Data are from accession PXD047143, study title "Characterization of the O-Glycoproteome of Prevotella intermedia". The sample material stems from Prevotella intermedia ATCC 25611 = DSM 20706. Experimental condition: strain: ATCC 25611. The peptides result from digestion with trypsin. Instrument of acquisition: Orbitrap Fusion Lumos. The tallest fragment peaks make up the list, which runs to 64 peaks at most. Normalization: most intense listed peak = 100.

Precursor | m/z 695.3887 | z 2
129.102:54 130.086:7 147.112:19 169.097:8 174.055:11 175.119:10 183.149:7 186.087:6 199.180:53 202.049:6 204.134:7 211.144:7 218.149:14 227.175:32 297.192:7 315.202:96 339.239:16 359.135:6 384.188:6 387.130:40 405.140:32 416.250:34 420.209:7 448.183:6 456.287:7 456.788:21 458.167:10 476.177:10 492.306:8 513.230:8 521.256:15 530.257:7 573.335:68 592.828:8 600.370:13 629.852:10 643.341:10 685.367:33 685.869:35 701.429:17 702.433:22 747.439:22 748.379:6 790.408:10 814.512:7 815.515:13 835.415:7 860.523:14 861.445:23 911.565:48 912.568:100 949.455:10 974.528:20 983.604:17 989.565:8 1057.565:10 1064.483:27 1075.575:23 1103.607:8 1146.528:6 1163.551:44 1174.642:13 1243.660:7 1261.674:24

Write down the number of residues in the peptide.
It contains 13 residues.

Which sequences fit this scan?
{"KSANEIFAITPAK": "99%"}

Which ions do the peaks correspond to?
y1-18 129.102
y1-17 130.086
y1 147.112
y2 218.149
y3-18 297.192
y3 315.202
b4-17 384.188
y4 416.250
b5-17 513.230
b5 530.257
y6 600.370
b6 643.341
y7 747.439
b7 790.408
y8 860.523
b8 861.445
b9 974.528
y9 989.565
b10-18 1057.565
b10 1075.575
y10 1103.607
y11 1174.642
b12 1243.660
y12 1261.674

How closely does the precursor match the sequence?
A theoretical m/z of 695.3905 puts the error at -2.5 ppm.

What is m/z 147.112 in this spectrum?
m/z 147.112 corresponds to y1, i.e. the last residue (K), charge 1+.

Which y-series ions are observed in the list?
y1, y2, y3, y4, y6, y7, y8, y9, y10, y11 and y12.